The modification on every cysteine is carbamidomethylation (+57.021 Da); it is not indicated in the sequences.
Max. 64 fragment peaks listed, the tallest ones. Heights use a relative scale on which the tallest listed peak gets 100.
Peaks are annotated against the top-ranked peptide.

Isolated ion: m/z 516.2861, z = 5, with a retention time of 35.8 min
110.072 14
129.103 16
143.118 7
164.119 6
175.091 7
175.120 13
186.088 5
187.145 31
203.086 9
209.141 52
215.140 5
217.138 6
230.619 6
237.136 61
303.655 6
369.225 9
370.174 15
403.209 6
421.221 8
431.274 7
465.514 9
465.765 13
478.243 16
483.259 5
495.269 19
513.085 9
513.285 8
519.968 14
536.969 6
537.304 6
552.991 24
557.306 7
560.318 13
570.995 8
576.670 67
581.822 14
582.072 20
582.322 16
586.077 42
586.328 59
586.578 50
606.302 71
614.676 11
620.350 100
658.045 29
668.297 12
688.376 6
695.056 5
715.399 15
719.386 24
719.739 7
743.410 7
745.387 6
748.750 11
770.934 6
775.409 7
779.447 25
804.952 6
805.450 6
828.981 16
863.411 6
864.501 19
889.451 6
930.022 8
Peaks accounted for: 715.40 = y12^2; 779.45 = y13^2; 519.97 = y13^3; 828.98 = y14^2; 552.99 = y14^3; 864.50 = y15^2; 576.67 = y15^3; 930.02 = y16^2; 620.35 = y16^3; 658.05 = y17^3; 719.74 = y19^3; 748.75 = y20^3; 237.14 = b2; 421.22 = b4; 478.24 = b5; 606.30 = b6; 303.66 = b6^2; 719.39 = b7; 129.10 = y1-18; 770.93 = y13-17^2; 403.21 = b4-18; 230.62 = b5-18^2; 209.14 = a2; 175.09 = internal-MA-28; 186.09 = internal-GQ; 203.09 = internal-MA; 370.17 = internal-PSGQ; 483.26 = internal-PSGQI; 110.07 = imm(H)
Possible sequences:
#1 HVPSGQIMAVKRIRATVNSQEQK (confidence 90%)
Elemental formula: C109H189N37O33S | Explained intensity: 59% | Protein: Dual specificity mitogen-activated protein kinase kinase 6 (MAP2K6, P52564) | Protein's organism: Homo sapiens

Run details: The specimen is from Homo sapiens. Proteolytic enzyme: trypsin. Fragmentation: HCD.